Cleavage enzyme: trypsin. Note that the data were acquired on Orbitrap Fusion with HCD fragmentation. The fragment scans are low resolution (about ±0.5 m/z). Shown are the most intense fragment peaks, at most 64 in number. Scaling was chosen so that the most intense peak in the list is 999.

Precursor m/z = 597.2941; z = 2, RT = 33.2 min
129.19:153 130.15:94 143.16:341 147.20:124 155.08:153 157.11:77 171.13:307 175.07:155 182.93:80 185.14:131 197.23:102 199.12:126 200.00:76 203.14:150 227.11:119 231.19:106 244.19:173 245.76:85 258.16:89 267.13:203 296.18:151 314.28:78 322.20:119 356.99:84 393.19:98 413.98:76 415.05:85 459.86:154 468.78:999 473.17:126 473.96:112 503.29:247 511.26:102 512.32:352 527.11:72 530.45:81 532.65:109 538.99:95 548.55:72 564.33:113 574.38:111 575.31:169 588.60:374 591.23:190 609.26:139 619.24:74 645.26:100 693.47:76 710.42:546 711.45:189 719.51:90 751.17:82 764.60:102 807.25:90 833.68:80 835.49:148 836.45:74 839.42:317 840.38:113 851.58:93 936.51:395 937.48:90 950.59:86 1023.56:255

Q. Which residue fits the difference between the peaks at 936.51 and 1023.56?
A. The gap comes to 87.05. The residue that fits is serine (S), residue mass 87.03.

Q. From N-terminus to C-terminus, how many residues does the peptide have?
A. It has 11 residues.

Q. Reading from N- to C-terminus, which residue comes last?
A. It is arginine (R).

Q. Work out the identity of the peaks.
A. a(2) 143.16, y(1)-H2O 157.11, b(2) 171.13, y(1) 175.07, b(3) 258.16, y(2) 322.20, y(3) 393.19, y(8)(2+) 468.78, y(9)(2+) 512.32, p-H2O(2+) 588.60, y(5) 609.26, y(6)-NH3 693.47, y(6) 710.42, y(6) 13C 711.45, y(7) 839.42, y(7) 13C 840.38, y(8) 936.51, y(8) 13C 937.48, y(9) 1023.56

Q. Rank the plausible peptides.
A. {"AVSPETSEAFR": 0.99}

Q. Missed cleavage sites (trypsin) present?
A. The peptide contains none.

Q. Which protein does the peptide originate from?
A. FAD-dependent oxidoreductase (KEC54_04900, A0AAX3WH97), residues 186 to 196 (shared; other genes: 2).

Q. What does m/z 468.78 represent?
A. The ion at m/z 468.78 is y(8)(2+), corresponding to the last 8 residues (PETSEAFR), charge 2+.

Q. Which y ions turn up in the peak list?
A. y1, y2, y3, y5, y6, y7, y8 and y9.